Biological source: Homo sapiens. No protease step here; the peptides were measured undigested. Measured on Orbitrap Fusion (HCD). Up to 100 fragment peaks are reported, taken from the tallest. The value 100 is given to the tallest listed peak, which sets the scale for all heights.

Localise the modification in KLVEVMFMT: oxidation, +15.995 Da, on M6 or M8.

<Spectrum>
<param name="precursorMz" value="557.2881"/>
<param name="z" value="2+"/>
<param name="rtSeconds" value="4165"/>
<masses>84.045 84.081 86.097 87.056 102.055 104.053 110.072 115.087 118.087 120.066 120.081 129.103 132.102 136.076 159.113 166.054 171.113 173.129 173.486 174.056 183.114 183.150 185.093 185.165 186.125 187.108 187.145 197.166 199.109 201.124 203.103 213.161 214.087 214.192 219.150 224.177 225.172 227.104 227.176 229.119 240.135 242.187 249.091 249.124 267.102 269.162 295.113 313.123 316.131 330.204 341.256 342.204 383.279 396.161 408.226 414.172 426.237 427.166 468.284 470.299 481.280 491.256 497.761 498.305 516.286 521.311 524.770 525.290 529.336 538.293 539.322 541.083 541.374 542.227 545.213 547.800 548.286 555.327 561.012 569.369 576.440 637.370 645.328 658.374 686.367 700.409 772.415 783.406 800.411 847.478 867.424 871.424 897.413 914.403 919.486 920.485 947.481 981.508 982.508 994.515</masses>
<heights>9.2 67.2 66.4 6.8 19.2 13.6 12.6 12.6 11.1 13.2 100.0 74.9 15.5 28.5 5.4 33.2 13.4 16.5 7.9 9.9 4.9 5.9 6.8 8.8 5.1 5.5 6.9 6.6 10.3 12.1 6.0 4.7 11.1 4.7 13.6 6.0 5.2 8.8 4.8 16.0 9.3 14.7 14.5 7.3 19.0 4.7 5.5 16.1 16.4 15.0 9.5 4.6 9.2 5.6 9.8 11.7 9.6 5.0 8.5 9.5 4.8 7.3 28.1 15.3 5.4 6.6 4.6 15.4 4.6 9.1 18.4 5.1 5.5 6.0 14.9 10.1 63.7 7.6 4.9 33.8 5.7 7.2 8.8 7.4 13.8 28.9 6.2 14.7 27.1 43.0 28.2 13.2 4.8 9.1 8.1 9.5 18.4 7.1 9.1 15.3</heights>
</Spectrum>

Judged by y2 at 267.102, b6 at 700.409 and b7 at 847.478, the fit is to M8 and not to M6. The modified residue is M8: KLVEVMFM(ox)T.

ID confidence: 99%
Peak assignments: {"y1": 120.066, "y2": 267.102, "y3": 414.172, "y4": 545.213, "b2": 242.187, "b3": 341.256, "b4": 470.299, "b5": 569.369, "b6": 700.409, "b7": 847.478, "b8": 994.515, "b8^2+": 497.761, "y1-18": 102.055, "y2-64": 203.103, "y2-18": 249.091, "y3-18": 396.161, "b2-18": 224.177, "a2": 214.192, "a5": 541.374, "prec-64^2+": 525.290, "prec-18^2+": 548.286, "internal LVE": 342.204, "Imm-E-18": 84.045, "Imm-K-17": 84.081, "Imm-L/I": 86.097, "Imm-M": 104.053, "Imm-F": 120.081}
Likely co-fragmented peptide: RLLDGMNFM(ox), charge 2, m/z 556.77; its peaks: y1 166.054, y2 313.123, b3 383.279, y3 427.166, b4 498.305, b5 555.327, b6 686.367, b7 800.411, b8 947.481